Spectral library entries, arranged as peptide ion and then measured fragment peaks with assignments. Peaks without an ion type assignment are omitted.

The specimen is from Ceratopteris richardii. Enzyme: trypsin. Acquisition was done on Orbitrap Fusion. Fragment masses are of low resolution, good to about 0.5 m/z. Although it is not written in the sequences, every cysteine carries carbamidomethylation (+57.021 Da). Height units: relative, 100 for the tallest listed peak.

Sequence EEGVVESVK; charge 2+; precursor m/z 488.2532
333.2	7	y3
397.1	63	b4-18
398.2	9	b4-18+i
462.3	27	y4
463.2	5	y4+i
479.5	54	prec-18^2
496.3	7	b5-18
561.3	100	y5
562.3	28	y5+i
717.4	8	y7
718.5	4	y7+i
Probability: 99%